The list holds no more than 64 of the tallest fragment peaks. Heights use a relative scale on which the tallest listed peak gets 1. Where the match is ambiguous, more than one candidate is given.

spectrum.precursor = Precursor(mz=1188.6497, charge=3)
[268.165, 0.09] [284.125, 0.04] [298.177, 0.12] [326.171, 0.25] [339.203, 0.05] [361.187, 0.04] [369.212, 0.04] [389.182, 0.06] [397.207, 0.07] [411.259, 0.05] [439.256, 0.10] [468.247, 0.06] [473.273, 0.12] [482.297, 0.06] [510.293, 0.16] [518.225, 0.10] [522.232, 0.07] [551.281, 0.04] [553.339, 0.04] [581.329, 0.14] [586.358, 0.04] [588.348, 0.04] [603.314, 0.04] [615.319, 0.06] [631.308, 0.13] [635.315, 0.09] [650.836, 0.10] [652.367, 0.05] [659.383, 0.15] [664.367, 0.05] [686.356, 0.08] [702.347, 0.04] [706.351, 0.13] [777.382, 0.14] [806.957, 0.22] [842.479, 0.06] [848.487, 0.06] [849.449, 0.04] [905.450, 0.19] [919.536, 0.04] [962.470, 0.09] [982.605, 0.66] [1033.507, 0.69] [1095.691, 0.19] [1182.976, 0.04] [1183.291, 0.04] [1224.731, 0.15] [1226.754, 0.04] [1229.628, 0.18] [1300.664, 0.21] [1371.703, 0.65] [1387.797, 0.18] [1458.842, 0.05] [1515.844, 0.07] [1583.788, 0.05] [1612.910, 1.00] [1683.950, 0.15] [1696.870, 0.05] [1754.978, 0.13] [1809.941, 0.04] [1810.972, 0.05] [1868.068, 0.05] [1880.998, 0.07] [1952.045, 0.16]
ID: no reliable match
Neutral mass: 3562.927 Da

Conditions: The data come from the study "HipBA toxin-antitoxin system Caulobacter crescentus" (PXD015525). organism=Caulobacter vibrioides NA1000. Sample details: strain: NA1000; material: cells; genotype: wild type; time: exponential phase; medium: PYE; extract: SCX fraction, IMAC phosphopeptide enrichment. Proteins were subjected to digestion with trypsin. Which instrument and fragmentation? Q Exactive and HCD.